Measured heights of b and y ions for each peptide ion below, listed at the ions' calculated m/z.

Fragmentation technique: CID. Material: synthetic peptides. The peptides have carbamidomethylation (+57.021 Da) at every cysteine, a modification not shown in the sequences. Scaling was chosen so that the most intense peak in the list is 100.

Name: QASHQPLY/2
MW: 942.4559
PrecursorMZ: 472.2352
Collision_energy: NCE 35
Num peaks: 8
182.0812 52 y1
325.1562 5 b6++
372.6874 62 y6++
381.6983 100 b7++
392.2180 24 y3
552.2525 14 b5
744.3675 10 y6
762.3893 29 b7

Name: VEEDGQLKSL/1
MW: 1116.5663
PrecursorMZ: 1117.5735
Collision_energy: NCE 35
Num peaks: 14
347.2289 6 y3
358.1609 4 b3
460.3130 10 y4
473.1878 6 b4
530.2093 3 b5
588.3715 3 y5
645.3930 52 y6
658.2679 26 b6
760.4199 19 y7
771.3519 84 b7
889.4625 39 y8
899.4469 38 b8
986.4789 100 b9
1018.5051 3 y9

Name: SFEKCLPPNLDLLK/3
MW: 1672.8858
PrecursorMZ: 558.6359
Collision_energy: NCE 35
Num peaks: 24
235.1077 4 b2
364.1503 1 b3
373.2809 2 y3
383.1836 7 b6++
406.7475 1 y7++
431.7100 19 b7++
455.2738 100 y8++
480.2364 5 b8++
488.3079 3 y4
492.2453 6 b4
511.8159 2 y9++
537.2579 7 b9++
593.7999 2 b10++
601.3920 3 y5
651.3134 1 b11++
652.2759 3 b5
655.8787 5 y11++
707.8554 1 b12++
715.4349 5 y6
720.4000 31 y12++
764.3974 3 b13++
765.3600 41 b6
812.4876 35 y7
909.5404 12 y8

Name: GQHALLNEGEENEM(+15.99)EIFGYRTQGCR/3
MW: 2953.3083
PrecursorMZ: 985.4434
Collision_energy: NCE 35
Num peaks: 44
323.1462 7 b3
394.1833 15 b4
470.7245 2 y7++
499.2353 6 y8++
507.2674 17 b5
525.2542 2 b10++
572.7695 6 y9++
589.7755 1 b11++
620.3515 22 b6
621.2773 8 y5
629.3115 8 y10++
693.8328 1 y11++
711.3182 2 b13++
734.3944 10 b7
767.3505 7 y12++
777.3784 3 y6
784.8359 3 b14++
831.8718 5 y13++
849.3572 5 b15++
863.4370 20 b8
888.8932 17 y14++
905.8992 3 b16++
920.4584 6 b9
940.4418 5 y7
953.4146 41 y15++
997.4632 1 y8
1017.9359 3 y16++
1046.4465 57 y17++
1049.5011 5 b10
1089.4758 1 b19++
1110.9679 30 y18++
1144.5316 1 y9
1167.9894 90 y19++
1178.5437 6 b11
1224.5314 94 y20++
1257.6157 2 y10
1281.0734 100 y21++
1282.0796 59 b22++
1292.5865 3 b12
1310.5902 1 b23++
1316.5919 74 y22++
1385.1215 14 y23++
1386.6583 2 y11
1390.6056 3 b24++